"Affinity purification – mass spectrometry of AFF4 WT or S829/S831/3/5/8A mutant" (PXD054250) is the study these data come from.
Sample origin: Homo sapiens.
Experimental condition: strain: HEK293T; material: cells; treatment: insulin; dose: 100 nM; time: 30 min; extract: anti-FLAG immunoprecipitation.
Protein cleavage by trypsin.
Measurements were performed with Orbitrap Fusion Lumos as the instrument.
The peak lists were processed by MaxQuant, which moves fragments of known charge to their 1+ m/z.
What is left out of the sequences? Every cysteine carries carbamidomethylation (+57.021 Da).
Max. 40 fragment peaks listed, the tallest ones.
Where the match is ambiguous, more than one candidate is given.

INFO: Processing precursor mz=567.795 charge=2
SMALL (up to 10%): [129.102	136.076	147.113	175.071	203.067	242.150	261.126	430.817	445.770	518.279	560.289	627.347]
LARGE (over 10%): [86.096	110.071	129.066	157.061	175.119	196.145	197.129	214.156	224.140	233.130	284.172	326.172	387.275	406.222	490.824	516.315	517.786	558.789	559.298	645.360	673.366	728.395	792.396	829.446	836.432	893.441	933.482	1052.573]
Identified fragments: y1 (175.119); y3 (387.275); y4 (516.315); y5 (645.360); y6 (792.396); y7 (893.441); b2 (242.150); y5-H2O (627.347); y6-CH4SO (728.395); y7-CH4SO (829.446); b2-H2O (224.140); b3-NH3 (326.172); a2 (214.156); p-H2O²⁺ (558.789); imm(L/I) (86.096)
Proposed peptide: QITM(ox)EELVR
Probability: 99%
Molecular formula: C47H83N13O17S | Share of listed intensity explained: 50% | Backbone bonds with an ion: 6 of 8 | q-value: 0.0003 | From protein: Plectin (PLEC, Q15149) | Residues whose order the peaks leave open: Q1-I2, L7-V8